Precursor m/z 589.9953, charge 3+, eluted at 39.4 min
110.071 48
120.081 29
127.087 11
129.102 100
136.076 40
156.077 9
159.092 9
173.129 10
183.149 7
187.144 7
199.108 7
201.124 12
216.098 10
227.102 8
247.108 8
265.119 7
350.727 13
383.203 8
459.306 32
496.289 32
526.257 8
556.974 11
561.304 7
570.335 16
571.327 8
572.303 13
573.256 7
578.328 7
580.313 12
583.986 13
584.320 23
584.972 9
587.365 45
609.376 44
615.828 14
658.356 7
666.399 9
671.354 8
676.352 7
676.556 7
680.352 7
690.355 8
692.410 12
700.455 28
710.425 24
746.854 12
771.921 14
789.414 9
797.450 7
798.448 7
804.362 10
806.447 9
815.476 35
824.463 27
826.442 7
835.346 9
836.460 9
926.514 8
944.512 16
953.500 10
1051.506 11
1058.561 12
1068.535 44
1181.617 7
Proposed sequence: RPELLTNEDLQGRKV
Confidence: firm, 99%
Mass error: +0.1 ppm
Share of listed intensity explained: 51%
Taxon: Homo sapiens
Precursor neutral mass: 1766.964 Da
Residues the ladder does not order: P2-E3, G12-V15
Peaks accounted for: {"199.108": "int(PE-CO)", "216.098": "int(TN)", "227.102": "int(PE)", "350.727": "y6++", "383.203": "b3", "459.306": "y4", "496.289": "b4", "526.257": "b9-NH3++", "570.335": "y5-NH3", "580.313": "y10++", "583.986": "precursor-H2O+++", "584.320": "precursor-NH3+++", "587.365": "y5", "609.376": "b5", "692.410": "b6-H2O", "700.455": "y6", "710.425": "b6", "797.450": "y7-H2O", "798.448": "y7-NH3", "806.447": "y14++", "815.476": "y7", "824.463": "b7", "926.514": "y8-H2O", "944.512": "y8", "953.500": "b8", "1051.506": "b9-NH3", "1058.561": "y9", "1068.535": "b9", "1181.617": "b10"}

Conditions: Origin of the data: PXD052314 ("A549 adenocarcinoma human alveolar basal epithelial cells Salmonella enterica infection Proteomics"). Organisms in this study: Escherichia coli and Homo sapiens. The sample: strain: A549; material: cells. These peptides were analyzed without prior protease digestion. Acquisition: HCD on Orbitrap Exploris 480.